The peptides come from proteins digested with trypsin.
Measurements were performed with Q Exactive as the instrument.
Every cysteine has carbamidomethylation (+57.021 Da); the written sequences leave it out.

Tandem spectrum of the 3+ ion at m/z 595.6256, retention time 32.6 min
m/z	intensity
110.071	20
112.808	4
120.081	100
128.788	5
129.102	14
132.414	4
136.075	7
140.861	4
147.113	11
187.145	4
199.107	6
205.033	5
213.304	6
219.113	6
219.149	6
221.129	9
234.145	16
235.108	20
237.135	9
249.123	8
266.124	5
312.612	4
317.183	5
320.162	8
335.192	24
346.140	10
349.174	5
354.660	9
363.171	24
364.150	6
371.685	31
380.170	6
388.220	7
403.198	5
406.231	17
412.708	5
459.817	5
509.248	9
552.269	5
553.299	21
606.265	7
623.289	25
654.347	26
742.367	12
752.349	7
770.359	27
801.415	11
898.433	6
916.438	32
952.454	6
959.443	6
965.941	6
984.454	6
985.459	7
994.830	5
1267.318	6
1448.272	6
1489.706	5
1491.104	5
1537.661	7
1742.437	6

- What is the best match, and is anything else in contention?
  {"GSVHQNFVDFTFATSK": "high"}

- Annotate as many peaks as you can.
  m/z 110.071: immonium H
m/z 120.081: immonium F
m/z 129.102: y1-H2O
m/z 147.113: y1
m/z 219.113: FA internal
m/z 221.129: FT-CO internal
m/z 234.145: y2
m/z 237.135: VH internal
m/z 249.123: FT internal
m/z 266.124: HQ internal
m/z 317.183: y3-H2O
m/z 320.162: TFA internal
m/z 335.192: y3
m/z 346.140: DFT-H2O internal
m/z 364.150: DFT internal
m/z 380.170: HQN internal
m/z 388.220: y4-H2O
m/z 406.231: y4
m/z 509.248: b5
m/z 553.299: y5
m/z 606.265: b6-NH3
m/z 623.289: b6
m/z 654.347: y6
m/z 742.367: a7
m/z 752.349: b7-H2O
m/z 770.359: b7
m/z 801.415: y7
m/z 898.433: y8-H2O
m/z 916.438: y8
m/z 984.454: b9
m/z 985.459: b9 13C

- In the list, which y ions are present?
  y1, y2, y3, y4, y5, y6, y7 and y8.

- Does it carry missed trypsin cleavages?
  No site was missed.

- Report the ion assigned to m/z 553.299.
  For m/z 553.299, the assignment is y5: the last 5 residues (FATSK), charge 1+.